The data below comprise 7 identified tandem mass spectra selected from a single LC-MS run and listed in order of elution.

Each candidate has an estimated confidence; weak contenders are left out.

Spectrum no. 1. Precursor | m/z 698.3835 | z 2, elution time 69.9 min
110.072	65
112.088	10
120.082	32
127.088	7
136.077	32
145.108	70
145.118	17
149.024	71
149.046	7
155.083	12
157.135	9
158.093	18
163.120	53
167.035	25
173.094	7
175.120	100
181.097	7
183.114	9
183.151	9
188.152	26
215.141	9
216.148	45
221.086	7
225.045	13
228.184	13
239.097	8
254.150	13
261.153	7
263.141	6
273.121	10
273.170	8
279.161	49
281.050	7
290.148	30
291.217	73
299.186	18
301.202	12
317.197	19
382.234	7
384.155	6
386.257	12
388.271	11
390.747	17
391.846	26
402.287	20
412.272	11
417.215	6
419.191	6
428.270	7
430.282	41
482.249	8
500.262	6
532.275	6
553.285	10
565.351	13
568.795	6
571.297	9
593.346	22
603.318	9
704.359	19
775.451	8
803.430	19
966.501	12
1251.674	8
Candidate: [iTRAQ4plex]-ATLYVTAIEDR
Match probability: 99%
Next best: -
Bond coverage: 10 of 10; Precursor neutral mass: 1394.752 Da
Fragment annotation: 175.120 (y1), 290.148 (y2), 419.191 (y3), 532.275 (y4), 603.318 (y5), 704.359 (y6), 803.430 (y7), 966.501 (y8), 216.148 (b1), 317.197 (b2), 430.282 (b3), 593.346 (b4), 158.093 (y1-NH3), 273.121 (y2-NH3), 299.186 (b2-H2O), 412.272 (b3-H2O), 775.451 (b6-H2O), 188.152 (a1), 402.287 (a3), 565.351 (a4), 112.088 (Imm-R-NH3), 136.077 (Imm-Y)

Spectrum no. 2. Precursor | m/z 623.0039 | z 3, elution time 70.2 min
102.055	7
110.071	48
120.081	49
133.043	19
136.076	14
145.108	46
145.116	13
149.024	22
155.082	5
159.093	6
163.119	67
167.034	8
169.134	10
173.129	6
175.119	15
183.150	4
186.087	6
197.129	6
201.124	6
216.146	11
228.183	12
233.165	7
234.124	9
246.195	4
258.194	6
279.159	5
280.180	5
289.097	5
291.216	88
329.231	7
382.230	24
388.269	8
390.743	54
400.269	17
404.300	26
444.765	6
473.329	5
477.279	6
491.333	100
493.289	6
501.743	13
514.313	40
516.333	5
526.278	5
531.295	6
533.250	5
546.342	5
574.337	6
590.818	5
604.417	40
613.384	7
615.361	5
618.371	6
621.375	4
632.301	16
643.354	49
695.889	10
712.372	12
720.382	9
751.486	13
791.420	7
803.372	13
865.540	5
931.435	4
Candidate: [iTRAQ4plex]-AIANEC[Carbamidomethyl]QANFISIK[iTRAQ4plex]
Match probability: 99%
Next best: -
Bond coverage: 10 of 13; Precursor neutral mass: 1865.990 Da
Fragment annotation: 291.216 (y1), 404.300 (y2), 491.333 (y3), 604.417 (y4), 751.486 (y5), 216.146 (b1), 329.231 (b2), 400.269 (b3), 514.313 (b4), 643.354 (b5), 615.361 (a5), 173.129 (int IS-CO), 186.087 (int AN), 201.124 (int IS), 289.097 (int C[Carbamidomethyl]Q), 102.055 (Imm-E), 120.081 (Imm-F), 133.043 (Imm-C(cam))

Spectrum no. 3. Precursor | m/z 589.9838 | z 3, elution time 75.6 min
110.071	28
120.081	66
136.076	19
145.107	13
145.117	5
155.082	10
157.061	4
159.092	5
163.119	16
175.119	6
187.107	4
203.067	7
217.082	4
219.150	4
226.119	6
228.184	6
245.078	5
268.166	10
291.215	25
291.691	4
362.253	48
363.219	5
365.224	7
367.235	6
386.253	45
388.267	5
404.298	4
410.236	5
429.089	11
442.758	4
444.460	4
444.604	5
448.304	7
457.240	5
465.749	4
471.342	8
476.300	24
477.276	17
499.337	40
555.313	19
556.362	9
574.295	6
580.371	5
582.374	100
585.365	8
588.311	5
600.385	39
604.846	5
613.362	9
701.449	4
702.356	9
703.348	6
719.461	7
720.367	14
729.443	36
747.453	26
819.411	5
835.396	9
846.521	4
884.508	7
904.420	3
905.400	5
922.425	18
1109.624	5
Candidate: [iTRAQ4plex]-GLAITFVSDENDAK[iTRAQ4plex]
Match probability: 99%
Next best: -
Bond coverage: 10 of 13; Precursor neutral mass: 1766.930 Da
Fragment annotation: 291.215 (y1), 362.253 (y2), 477.276 (y3), 720.367 (y5), 835.396 (y6), 922.425 (y7), 386.253 (b3), 499.337 (b4), 600.385 (b5), 747.453 (b6), 846.521 (b7), 574.295 (y4-NH3), 702.356 (y5-H2O), 904.420 (y7-H2O), 905.400 (y7-NH3), 582.374 (b5-H2O), 729.443 (b6-H2O), 471.342 (a4), 719.461 (a6), 187.107 (int VS), 203.067 (int SD), 217.082 (int DE-CO), 245.078 (int DE), 120.081 (Imm-F)

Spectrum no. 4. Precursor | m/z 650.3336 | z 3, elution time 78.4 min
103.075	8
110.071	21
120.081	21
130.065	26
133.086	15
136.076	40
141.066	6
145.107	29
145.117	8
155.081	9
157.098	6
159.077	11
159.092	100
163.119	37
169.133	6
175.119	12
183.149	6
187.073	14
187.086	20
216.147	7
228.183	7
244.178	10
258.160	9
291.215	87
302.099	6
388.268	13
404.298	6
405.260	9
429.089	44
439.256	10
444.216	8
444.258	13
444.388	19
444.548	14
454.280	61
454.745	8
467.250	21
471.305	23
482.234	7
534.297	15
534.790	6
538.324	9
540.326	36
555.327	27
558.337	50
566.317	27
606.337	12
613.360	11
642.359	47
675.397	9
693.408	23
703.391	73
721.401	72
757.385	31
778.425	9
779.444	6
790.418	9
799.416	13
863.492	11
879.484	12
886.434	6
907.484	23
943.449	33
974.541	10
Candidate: [iTRAQ4plex]-VLNSYWVGEDSTYK[iTRAQ4plex]
Match probability: 99%
Next best: -
Bond coverage: 12 of 13; Precursor neutral mass: 1947.979 Da
Fragment annotation: 291.215 (y1), 454.280 (y2), 555.327 (y3), 642.359 (y4), 757.385 (y5), 886.434 (y6), 943.449 (y7), 244.178 (b1), 471.305 (b3), 558.337 (b4), 721.401 (b5), 907.484 (b6), 540.326 (b4-H2O), 703.391 (b5-H2O), 693.408 (a5), 879.484 (a6), 157.098 (int VG), 159.077 (int GE-CO), 187.073 (int GE), 302.099 (int GED), 136.076 (Imm-Y), 159.092 (Imm-W)

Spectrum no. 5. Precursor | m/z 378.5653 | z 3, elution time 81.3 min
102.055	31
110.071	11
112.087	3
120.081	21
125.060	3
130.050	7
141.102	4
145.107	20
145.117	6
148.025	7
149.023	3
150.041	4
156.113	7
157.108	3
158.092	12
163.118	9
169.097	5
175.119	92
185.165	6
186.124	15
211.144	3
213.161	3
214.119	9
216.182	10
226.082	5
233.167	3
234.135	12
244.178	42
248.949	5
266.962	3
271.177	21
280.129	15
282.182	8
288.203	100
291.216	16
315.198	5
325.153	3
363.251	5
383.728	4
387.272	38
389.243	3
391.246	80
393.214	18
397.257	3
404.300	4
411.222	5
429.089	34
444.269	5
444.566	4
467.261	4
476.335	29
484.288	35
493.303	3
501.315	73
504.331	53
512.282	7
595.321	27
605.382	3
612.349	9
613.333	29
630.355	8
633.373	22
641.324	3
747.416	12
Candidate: [iTRAQ4plex]-VFLENVIR
Match probability: 99%
Next best: -
Bond coverage: 7 of 7; Precursor neutral mass: 1132.674 Da
Fragment annotation: 175.119 (y1), 288.203 (y2), 387.272 (y3), 501.315 (y4), 630.355 (y5), 244.178 (b1), 391.246 (b2), 504.331 (b3), 633.373 (b4), 747.416 (b5), 157.108 (y1-H2O), 158.092 (y1-NH3), 271.177 (y2-NH3), 484.288 (y4-NH3), 612.349 (y5-H2O), 613.333 (y5-NH3), 216.182 (a1), 363.251 (a2), 476.335 (a3), 605.382 (a4), 185.165 (int VI-CO), 186.124 (int NV-CO), 213.161 (int VI), 214.119 (int NV), 102.055 (Imm-E), 112.087 (Imm-R-NH3), 120.081 (Imm-F)

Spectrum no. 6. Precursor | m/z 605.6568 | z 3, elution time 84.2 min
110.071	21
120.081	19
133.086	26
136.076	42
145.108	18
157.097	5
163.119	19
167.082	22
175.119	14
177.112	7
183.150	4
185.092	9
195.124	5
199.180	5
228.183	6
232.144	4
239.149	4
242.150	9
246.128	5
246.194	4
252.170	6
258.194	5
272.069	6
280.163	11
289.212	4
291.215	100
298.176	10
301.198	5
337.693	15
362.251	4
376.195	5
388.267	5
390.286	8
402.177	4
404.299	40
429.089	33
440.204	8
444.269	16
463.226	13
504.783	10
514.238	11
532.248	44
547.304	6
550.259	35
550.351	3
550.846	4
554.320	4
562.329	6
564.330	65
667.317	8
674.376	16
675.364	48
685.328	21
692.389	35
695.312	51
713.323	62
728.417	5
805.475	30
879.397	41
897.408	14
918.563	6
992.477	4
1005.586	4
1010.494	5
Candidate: [iTRAQ4plex]-SSGSSYPSLLQC[Carbamidomethyl]LK[iTRAQ4plex]
Match probability: 99%
Next best: -
Bond coverage: 12 of 13; Precursor neutral mass: 1813.949 Da
Fragment annotation: 291.215 (y1), 404.299 (y2), 564.330 (y3), 692.389 (y4), 805.475 (y5), 918.563 (y6), 1005.586 (y7), 232.144 (b1), 376.195 (b3), 463.226 (b4), 550.259 (b5), 713.323 (b6), 897.408 (b8), 1010.494 (b9), 547.304 (y3-NH3), 674.376 (y4-H2O), 675.364 (y4-NH3), 532.248 (b5-H2O), 695.312 (b6-H2O), 879.397 (b8-H2O), 992.477 (b9-H2O), 685.328 (a6), 157.097 (int PS-CO), 167.082 (int PS-H2O), 185.092 (int PS), 242.150 (int LQ), 280.163 (int PSL-H2O), 298.176 (int PSL), 136.076 (Imm-Y), 145.108 (tag ion)

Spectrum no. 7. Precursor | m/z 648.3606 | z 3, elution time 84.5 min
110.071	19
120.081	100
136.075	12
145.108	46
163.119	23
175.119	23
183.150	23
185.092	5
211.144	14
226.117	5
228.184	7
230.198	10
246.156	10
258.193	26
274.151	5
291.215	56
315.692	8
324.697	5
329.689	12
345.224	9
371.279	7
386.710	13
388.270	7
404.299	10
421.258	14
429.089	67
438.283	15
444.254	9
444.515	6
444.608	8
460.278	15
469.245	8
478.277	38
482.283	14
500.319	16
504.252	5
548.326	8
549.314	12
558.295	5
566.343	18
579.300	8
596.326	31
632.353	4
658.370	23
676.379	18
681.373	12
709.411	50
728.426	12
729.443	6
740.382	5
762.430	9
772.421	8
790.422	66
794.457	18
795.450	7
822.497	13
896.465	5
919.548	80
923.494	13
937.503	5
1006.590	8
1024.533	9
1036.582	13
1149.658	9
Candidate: [iTRAQ4plex]-LYGPTNFSPIINHVAR
Match probability: 99%
Next best: -
Bond coverage: 14 of 15; Precursor neutral mass: 1942.060 Da
Fragment annotation: 175.119 (y1), 246.156 (y2), 345.224 (y3), 482.283 (y4), 596.326 (y5), 709.411 (y6), 822.497 (y7), 919.548 (y8), 460.278 (y8^2+), 1006.590 (y9), 258.193 (b1), 421.258 (b2), 478.277 (b3), 676.379 (b5), 790.422 (b6), 1024.533 (b8), 579.300 (y5-NH3), 658.370 (b5-H2O), 230.198 (a1), 762.430 (a6), 183.150 (int PI-CO), 185.092 (int SP), 211.144 (int PI), 110.071 (Imm-H), 120.081 (Imm-F), 136.075 (Imm-Y), 145.108 (tag ion)

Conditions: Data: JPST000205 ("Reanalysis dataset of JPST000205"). The sample comes from Homo sapiens. iTRAQ 4-plex labelled peptides from HCT116 clones, SCX fractionation, reversed-phase LC-MS/MS on LTQ Orbitrap Velos with HCD (and CID) fragmentation. Protein digestion was performed with trypsin. Instrument used: LTQ Orbitrap Velos.